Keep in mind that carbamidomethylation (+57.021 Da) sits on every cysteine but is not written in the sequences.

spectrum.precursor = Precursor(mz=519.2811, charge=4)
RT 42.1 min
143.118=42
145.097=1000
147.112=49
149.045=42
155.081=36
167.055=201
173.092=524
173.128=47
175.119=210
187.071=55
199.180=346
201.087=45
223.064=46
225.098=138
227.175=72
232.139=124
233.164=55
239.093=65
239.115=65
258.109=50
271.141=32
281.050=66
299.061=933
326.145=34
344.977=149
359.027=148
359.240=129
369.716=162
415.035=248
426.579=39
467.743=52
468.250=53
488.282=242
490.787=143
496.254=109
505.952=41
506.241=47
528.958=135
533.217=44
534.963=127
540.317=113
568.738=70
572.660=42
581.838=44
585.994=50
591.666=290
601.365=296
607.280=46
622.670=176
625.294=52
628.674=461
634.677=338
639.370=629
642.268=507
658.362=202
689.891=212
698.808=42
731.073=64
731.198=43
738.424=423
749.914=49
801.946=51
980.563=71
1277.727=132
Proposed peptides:
- TAEGLSHTPTVK[GG]HLEALR: 99%
Chemical formula: C89H148N28O29
Theoretical neutral mass: 2073.0967 Da
Error: -0.7 ppm
Intensity explained: 56%
Bond coverage: 15 of 17
Measured neutral mass: 2073.095 Da
Order taken from the database: P9-T10, A16-L17
Ion assignments: a2 145.097, b2-H2O 155.081, b2 173.092, y1 175.119, int. EG 187.071, int. AE 201.087, int. SH 225.098, int. HT 239.115, int. AEG 258.109, int. SHT 326.145, y3 359.240, y6++ 369.716, y10+++ 426.579, y4 488.282, y7++ 490.787, y12+++ 505.952, y13+++ 534.963, y8++ 540.317, y14+++ 572.660, y9-H2O++ 581.838, y15+++ 591.666, y5 601.365, y16+++ 634.677, y10++ 639.370, y17+++ 658.362, y11++ 689.891, y6 738.424, y12-NH3++ 749.914, y13++ 801.946, y7 980.563, y10 1277.727

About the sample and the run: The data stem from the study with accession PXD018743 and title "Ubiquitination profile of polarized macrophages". Organism: Mus musculus. Urea lysis, DTT reduction, iodoacetamide alkylation, trypsin digestion, C18 desalting, K-ε-GG antibody enrichment (PTMScan); nanoLC on 30 cm C18 column, Q Exactive Plus data-dependent top 10, positive mode. Sample conditions: material: macrophages; treatment: vehicle (PBS); extract: K-ε-GG ubiquitin remnant peptide enrichment. The protease here was trypsin. Fragmented using HCD.